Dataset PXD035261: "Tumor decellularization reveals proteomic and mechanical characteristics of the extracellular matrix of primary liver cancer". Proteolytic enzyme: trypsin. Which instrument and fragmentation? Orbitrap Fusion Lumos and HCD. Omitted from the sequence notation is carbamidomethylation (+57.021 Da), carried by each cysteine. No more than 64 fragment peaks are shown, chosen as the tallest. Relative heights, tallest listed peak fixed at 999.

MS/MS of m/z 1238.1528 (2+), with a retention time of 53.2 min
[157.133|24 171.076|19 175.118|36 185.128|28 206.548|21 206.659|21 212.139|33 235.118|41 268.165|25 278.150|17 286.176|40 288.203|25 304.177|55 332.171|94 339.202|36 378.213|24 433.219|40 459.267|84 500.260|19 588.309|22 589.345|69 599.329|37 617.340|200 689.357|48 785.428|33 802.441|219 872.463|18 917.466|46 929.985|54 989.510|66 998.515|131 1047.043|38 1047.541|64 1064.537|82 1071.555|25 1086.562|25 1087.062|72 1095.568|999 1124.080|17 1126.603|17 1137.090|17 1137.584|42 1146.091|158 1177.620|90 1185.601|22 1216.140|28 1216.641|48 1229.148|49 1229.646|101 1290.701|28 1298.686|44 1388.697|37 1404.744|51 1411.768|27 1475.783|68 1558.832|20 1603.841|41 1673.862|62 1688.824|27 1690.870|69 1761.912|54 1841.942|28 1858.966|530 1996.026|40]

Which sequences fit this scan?
AITPPHPASQANIIFDITEGNLR - very strong, 99%

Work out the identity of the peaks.
y20(2+) at 1095.568 | y17 at 1858.966 | y7 at 802.441 | b6 at 617.340 | y21(2+) at 1146.091 | y18(2+) at 998.515 | precursor-17(2+) at 1229.646 | internal PPH at 332.171 | y10 at 1177.620 | y4 at 459.267 | y9 at 1064.537 | y20-17(2+) at 1087.062 | a6 at 589.345 | y15 at 1690.870 | y13 at 1475.783 | y18-18(2+) at 989.510 | y19(2+) isotope at 1047.541 | b16 at 1673.862 | y17(2+) at 929.985 | y16 at 1761.912 | y12 at 1404.744 | precursor-18(2+) at 1229.148 | y6 at 689.357 | y8 at 917.466 | b13 at 1298.686 | y21-17(2+) at 1137.584 | y14 at 1603.841 | internal PH at 235.118 | internal TPPH at 433.219 | b3 at 286.176 | y18 at 1996.026 | y19(2+) at 1047.043 | b6-18 at 599.329 | y1 at 175.118 | b8 at 785.428 | b2 at 185.128 | y17-17 at 1841.942 | y11 at 1290.701 | b14 at 1411.768 | y20-18(2+) at 1086.562 | b11 at 1071.555 | b3-18 at 268.165 | y2 at 288.203 | a2 at 157.133 | b12 at 1185.601 | y5 at 588.309 | b15 at 1558.832 | internal PPHPA at 500.260 | b9 at 872.463 | y21-18(2+) at 1137.090

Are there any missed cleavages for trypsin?
None present.

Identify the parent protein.
Fibulin-1 (FBLN1, P23142), residues 620 to 642.

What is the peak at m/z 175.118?
The identity of the m/z 175.118 peak is y1: the last residue (R), charge 1+.